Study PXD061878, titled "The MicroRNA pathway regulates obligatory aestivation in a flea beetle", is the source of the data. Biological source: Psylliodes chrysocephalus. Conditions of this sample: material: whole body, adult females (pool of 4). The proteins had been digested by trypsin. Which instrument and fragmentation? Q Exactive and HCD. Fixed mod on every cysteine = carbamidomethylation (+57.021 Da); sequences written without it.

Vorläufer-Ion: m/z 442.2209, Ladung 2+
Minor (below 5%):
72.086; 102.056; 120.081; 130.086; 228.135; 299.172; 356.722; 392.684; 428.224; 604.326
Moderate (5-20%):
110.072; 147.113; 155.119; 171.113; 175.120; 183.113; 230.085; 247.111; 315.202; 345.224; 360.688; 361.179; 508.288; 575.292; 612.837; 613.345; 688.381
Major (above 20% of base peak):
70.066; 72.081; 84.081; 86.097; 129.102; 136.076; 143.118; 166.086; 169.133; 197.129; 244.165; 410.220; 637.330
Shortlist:
1. VM[Oxidation]EYAVR	very strong, 99%
Mods: oxidation on M2 | Theoretical neutral mass: 882.4269 Da | Precursor mass error: +0.3 ppm | Source protein: alanine transaminase (PSYICH_LOCUS15622, A0A9P0GGT7) | Measured neutral mass: 882.427 Da
Assignments: 72.08 (Imm-V), 102.06 (Imm-E), 136.08 (Imm-Y), 175.12 (y1), 183.11 (b2-CH4SO), 247.11 (b2), 345.22 (y3), 360.69 (y6-CH4SO^2), 392.68 (y6^2), 410.22 (p-CH4SO^2), 508.29 (y4), 637.33 (y5)